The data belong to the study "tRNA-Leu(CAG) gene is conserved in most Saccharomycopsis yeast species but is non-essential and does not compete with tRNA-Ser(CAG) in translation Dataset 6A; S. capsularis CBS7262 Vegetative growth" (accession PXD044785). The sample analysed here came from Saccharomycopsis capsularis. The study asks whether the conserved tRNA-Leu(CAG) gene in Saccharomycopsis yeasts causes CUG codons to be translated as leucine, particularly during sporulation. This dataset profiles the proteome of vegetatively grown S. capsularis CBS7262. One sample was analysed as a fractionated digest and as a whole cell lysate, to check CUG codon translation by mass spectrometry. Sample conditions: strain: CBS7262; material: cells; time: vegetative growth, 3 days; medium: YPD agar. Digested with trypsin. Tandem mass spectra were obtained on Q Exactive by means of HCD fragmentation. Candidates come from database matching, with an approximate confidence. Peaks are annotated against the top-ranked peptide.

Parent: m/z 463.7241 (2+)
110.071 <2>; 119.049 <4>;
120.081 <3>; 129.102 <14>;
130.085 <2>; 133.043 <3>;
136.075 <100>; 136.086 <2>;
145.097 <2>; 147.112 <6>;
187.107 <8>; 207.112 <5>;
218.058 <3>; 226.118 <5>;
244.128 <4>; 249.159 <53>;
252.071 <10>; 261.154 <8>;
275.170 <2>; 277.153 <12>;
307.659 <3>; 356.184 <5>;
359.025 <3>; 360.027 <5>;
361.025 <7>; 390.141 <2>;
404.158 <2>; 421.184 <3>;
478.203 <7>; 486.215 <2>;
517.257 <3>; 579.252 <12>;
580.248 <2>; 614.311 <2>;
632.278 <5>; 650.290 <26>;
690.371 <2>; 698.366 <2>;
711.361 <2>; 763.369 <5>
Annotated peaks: y1 = 147.112, y2 = 261.154, y3 = 421.184, y4 = 478.203, y5 = 579.252, y6 = 650.290, y7 = 763.369, b2 = 277.153, y1-H2O = 129.102, y1-NH3 = 130.085, y2-NH3 = 244.128, y3-NH3 = 404.158, y6-H2O = 632.278, a2 = 249.159, GC[Carbamidomethyl] internal = 218.058, ATGC[Carbamidomethyl] internal = 390.141, immonium C(cam) = 133.043, immonium Y = 136.075
Putative peptide: YLATGC[Carbamidomethyl]NK (prob. 0.99)
PTMs: carbamidomethylation on C6
Chemical formula: C39H63N11O13S
Calculated monoisotopic mass: 925.4328 Da
Error: +1.0 ppm
Residues the ladder does not order: none